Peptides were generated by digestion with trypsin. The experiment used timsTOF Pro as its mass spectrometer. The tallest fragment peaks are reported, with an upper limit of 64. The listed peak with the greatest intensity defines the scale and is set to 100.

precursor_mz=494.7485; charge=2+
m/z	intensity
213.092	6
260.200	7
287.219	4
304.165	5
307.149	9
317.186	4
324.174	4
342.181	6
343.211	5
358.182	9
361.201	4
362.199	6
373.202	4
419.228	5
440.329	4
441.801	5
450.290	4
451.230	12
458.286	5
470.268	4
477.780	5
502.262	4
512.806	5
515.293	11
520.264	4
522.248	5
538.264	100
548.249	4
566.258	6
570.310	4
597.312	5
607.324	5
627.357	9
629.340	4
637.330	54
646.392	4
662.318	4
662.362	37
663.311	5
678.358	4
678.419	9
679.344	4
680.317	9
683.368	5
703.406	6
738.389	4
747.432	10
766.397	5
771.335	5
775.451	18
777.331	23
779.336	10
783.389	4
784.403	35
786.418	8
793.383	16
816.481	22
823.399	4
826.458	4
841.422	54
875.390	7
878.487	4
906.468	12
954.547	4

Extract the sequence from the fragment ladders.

Precursor neutral mass is 987.482 Da (m/z 494.7485, charge state 2+).

We read the y series from the C-terminus, starting from water plus a proton (19.018):
y2 304.165: +285.147 = perhaps E + R, or V + W (order unknown)
y? 637.330: +333.165 = perhaps F + W (order unknown)
y? 784.403: +147.073 = F
y? 841.422: +57.019 = G
Delta (MH+ - last y): 147.07 = F

b-ion ladder, read starting at the N-terminus, from a single proton (1.007):
b? 451.230: +450.223 = a stretch that the mass alone does not identify
b? 538.264: +87.034 = S
From the last b ion to the whole peptide (MH+, less water): 432.22 = a stretch that the mass alone does not identify

Across the two ladders, b 451.230 to the complement of y 637.330: 99.06 = V
Across the two ladders, b 538.264 to the complement of y 304.165: 147.07 = F

That gives FGFVSF(285.147 Da); these steps do not settle the rest.

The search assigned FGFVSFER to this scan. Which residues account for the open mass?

ER weighs 285.144, for the gap of 285.147.
Whole peptide: calculated 987.481 Da, measured 987.482.

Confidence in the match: 0.99
Peak labels: {"304.165": "y2", "637.330": "y5", "784.403": "y6", "841.422": "y7", "451.230": "b4", "538.264": "b5", "766.397": "y6-H2O", "823.399": "y7-H2O", "520.264": "b5-H2O", "324.174": "a3"}